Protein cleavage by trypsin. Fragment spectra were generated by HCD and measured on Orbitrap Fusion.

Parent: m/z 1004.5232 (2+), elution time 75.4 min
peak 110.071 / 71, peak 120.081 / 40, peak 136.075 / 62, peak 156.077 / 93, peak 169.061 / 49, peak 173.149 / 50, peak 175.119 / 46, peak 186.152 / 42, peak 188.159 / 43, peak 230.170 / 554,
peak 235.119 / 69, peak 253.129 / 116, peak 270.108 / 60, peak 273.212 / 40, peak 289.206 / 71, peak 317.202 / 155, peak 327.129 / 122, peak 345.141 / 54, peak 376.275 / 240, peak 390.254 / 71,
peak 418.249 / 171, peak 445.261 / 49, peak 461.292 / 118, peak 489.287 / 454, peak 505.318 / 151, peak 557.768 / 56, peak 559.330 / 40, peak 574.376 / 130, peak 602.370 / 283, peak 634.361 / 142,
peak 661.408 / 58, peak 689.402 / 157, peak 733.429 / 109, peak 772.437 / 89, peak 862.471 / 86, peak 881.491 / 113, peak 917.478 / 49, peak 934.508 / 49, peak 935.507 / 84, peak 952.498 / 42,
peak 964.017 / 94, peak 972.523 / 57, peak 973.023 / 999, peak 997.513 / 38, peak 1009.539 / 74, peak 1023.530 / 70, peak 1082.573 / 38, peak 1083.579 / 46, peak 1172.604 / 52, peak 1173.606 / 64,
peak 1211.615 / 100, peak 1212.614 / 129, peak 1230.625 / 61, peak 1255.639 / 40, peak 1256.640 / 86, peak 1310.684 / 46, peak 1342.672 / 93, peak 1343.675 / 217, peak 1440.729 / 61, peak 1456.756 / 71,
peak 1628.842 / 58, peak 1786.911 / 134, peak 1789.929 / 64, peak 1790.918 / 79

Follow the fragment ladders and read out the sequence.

Converting the precursor at m/z 1004.5232 (2+) to neutral mass gives 2007.032 Da.

y ladder, starting at 19.018 for water plus a proton, read from the C-terminus:
y1 376.275: +357.257 = K(+229.16)
y2 505.318: +129.043 = E
y3 634.361: +129.043 = E
y4 733.429: +99.068 = V
y5 862.471: +129.042 = E
y6 1009.539: +147.068 = F
y7 1172.604: +163.065 = Y
Delta mass, final y ion to intact peptide (MH+): 835.44 = a gap that this step does not resolve

b-ion series, N-terminus onward, starting at 1.007 (a proton):
b1 317.202: +316.195 = S with the terminal +229.16
b2 418.249: +101.047 = T
b3 489.287: +71.038 = A
b4 602.370: +113.083 = L/I
b5 689.402: +87.032 = S

Between the cleavages of b 689.402 and y 1172.604, by the precursor mass: 147.04 = M(+15.99)

The matching sequence is [+229.1629]-STAISM[+15.9949]YFEVEEK[+229.1629], which has a calculated mass of 2007.028 Da. These steps cannot tell L from I.

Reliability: 0.99
Peak identities:
mz,ion
230.17,cleaved tag
489.29,b3
602.37,b4
376.28,y1
418.25,b2
689.40,b5
317.20,b1
505.32,y2
634.36,y3
574.38,a4
1212.61,b9-CH4SO 13C
461.29,a3
733.43,y4
1211.62,b9-CH4SO
1342.67,y9-CH4SO
772.44,b6-CH4SO
862.47,y5
935.51,b7-CH4SO
1009.54,y6
390.25,a2
289.21,a1
1173.61,y7 13C
136.08,imm Y
661.41,a5
972.52,precursor-CH4SO^2
1172.60,y7
1083.58,b8-CH4SO 13C
1310.68,b10-CH4SO
1255.64,y8-CH4SO
120.08,imm F
1082.57,b8-CH4SO